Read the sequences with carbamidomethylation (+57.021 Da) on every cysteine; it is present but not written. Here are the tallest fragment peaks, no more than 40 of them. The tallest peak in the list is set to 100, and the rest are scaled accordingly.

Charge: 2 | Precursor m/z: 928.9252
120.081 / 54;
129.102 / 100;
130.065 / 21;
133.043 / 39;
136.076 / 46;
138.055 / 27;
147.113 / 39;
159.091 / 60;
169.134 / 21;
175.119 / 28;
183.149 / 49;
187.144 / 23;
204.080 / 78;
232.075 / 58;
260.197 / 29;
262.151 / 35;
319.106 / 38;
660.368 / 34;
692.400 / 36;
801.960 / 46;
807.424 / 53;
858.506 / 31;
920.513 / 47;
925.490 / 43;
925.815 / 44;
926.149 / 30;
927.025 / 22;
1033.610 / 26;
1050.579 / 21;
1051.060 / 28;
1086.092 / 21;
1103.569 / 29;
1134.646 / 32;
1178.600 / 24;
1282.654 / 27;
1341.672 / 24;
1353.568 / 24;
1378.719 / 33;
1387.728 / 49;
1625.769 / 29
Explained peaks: 120.081 = Imm-F, 129.102 = y1-18, 133.043 = a1, 147.113 = y1, 204.080 = a2, 232.075 = b2, 260.197 = y2, 319.106 = b3, 692.400 = y6, 807.424 = y7, 920.513 = y8, 1033.610 = y9, 1134.646 = y10, 1378.719 = y12, 1625.769 = y14
Plausible peptides:
1. CASCDETLIDGDFIIK (99%)
Elemental formula: C78H125N19O29S2
Backbone bonds with an ion: 10 of 15
Measured neutral mass: 1855.836 Da
Order not shown by the fragments: C1-A2, D5-E6, G11-I14

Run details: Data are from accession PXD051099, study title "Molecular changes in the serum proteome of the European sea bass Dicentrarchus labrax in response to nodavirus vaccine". Source organism: Dicentrarchus labrax. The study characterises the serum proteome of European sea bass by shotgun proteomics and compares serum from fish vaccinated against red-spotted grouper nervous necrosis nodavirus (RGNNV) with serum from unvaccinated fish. Sample conditions: material: blood serum. Digestion of the proteins employed trypsin. The peptides were measured on Orbitrap Exploris 480.